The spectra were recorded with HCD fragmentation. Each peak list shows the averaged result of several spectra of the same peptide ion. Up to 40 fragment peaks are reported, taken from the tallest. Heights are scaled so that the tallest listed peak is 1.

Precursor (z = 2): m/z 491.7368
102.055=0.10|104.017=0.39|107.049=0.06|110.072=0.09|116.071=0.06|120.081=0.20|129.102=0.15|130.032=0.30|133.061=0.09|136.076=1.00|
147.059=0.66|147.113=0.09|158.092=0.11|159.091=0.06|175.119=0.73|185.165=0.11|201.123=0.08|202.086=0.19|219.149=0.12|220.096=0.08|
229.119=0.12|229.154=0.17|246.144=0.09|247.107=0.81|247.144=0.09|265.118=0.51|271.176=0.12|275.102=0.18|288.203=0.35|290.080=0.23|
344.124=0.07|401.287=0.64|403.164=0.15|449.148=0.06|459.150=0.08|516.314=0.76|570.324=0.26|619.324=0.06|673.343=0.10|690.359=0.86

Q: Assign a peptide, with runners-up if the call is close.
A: EYC(+71.04)DLLR
ID confidence: confident

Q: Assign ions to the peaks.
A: y1 at 175.119, y2 at 288.203, y3 at 401.287, y4 at 516.314, y5 at 690.359, y1-NH3 at 158.092, y2-NH3 at 271.176, b2-H2O at 275.102, b3-H2O at 449.148, a1 at 102.055, a2 at 265.118, int. DL-CO at 201.123, int. DL at 229.119, int. C(+71.04)D at 290.080, int. C(+71.04)DL at 403.164, immonium Y at 136.076

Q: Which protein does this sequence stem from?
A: GMP synthase [glutamine-hydrolyzing] (guaA, P04079), residues 419 to 425.

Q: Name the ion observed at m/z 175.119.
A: m/z 175.119 corresponds to y1, i.e. the last residue (R), charge 1+.